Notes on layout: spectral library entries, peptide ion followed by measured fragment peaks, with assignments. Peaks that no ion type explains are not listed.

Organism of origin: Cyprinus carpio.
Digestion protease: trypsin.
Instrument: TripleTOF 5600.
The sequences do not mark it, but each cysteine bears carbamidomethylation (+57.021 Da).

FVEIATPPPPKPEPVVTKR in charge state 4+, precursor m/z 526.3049
120.0815 33 immonium F
175.1179 7 y1
197.1282 8 internal PV
215.1391 20 internal EI-CO
219.1487 72 a2
226.1550 13 internal PK
229.1187 7 internal VE
243.1345 9 internal EI
247.1443 29 b2
296.1614 11 internal TPP
323.2061 13 internal PPK
376.1880 26 b3
404.2623 9 y3
420.2616 9 internal PPPK
463.2802 7 y8²⁺
481.2907 37 y13³⁺
503.3295 18 y4
549.3071 6 internal PPKPE
560.3064 6 b5
575.8550 12 y10²⁺
602.3976 8 y5
624.3783 100 y11²⁺
643.3469 7 b6-H2O
661.3526 10 b6
672.9037 79 y12²⁺
699.4489 52 y6
721.4297 88 y13²⁺
925.5464 92 y8
1053.6334 9 y9
1150.6964 28 y10
1247.7550 28 y11
1344.8059 11 y12
1613.9399 8 y15
ID confidence: near certain